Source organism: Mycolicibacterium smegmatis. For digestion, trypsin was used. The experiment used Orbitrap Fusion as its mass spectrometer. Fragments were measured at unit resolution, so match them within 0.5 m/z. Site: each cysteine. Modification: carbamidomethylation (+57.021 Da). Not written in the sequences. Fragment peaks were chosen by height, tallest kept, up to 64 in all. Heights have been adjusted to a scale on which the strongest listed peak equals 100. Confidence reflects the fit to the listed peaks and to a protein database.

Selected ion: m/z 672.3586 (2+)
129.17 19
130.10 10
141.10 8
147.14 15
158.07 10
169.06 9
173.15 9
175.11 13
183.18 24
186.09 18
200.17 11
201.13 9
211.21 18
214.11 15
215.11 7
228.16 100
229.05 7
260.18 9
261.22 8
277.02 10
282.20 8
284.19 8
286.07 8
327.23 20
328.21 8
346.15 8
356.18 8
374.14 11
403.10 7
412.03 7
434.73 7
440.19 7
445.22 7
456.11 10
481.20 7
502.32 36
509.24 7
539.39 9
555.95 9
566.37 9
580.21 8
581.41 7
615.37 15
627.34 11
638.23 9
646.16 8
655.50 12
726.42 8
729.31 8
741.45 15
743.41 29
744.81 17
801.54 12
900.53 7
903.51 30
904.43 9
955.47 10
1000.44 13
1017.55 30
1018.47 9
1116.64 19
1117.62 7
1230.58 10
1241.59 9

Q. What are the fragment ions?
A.
| m/z | ion |
|---|---|
| 147.14 | y1 |
| 260.18 | y2 |
| 445.22 | y4 |
| 502.32 | y5 |
| 615.37 | y6 |
| 743.41 | y8 |
| 903.51 | y9 |
| 1017.55 | y10 |
| 509.24 | y10 2+ |
| 1116.64 | y11 |
| 1230.58 | y12 |
| 228.16 | b2 |
| 327.23 | b3 |
| 729.31 | b7 |
| 129.17 | y1-H2O |
| 726.42 | y8-NH3 |
| 211.21 | b2-NH3 |
| 200.17 | a2 |
| 904.43 | y9 isotope |
| 1018.47 | y10 isotope |
| 1117.62 | y11 isotope |

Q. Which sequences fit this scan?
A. INVNCAGIGNAIK - very high, 99%

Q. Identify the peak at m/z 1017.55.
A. Ion y10 is the peak at m/z 1017.55: the last 10 residues (NCAGIGNAIK), charge 1+.